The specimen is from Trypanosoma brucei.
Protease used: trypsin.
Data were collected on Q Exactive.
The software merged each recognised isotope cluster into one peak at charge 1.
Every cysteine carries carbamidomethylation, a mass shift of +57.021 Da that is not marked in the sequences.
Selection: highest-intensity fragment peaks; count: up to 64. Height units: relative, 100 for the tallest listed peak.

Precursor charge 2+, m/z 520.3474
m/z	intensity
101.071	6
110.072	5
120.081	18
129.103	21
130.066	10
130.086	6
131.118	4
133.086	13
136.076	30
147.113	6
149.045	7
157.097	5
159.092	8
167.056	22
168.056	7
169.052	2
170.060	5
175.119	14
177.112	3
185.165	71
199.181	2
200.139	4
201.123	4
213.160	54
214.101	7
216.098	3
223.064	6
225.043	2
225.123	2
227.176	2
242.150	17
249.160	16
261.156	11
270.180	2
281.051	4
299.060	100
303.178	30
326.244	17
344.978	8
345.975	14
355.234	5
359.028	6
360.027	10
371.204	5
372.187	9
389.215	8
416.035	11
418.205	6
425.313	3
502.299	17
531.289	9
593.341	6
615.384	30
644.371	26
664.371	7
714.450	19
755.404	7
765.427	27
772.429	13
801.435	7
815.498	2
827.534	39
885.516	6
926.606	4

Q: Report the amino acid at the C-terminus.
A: K = lysine.

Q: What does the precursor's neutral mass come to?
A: 1038.680 Da, which is the difference m/z − 1.00728 multiplied by 2.

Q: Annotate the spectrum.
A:
- 147.113: y1
- 261.156: y2
- 389.215: y3
- 502.299: y4
- 615.384: y5
- 714.450: y6
- 827.534: y7
- 926.606: y8
- 213.160: b2
- 326.244: b3
- 425.313: b4
- 129.103: y1-H2O
- 130.086: y1-NH3
- 371.204: y3-H2O
- 372.187: y3-NH3
- 185.165: a2
- 355.234: int(LLQ)
- 101.071: immonium Q

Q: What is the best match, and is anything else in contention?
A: IVLVLLQNK (99%)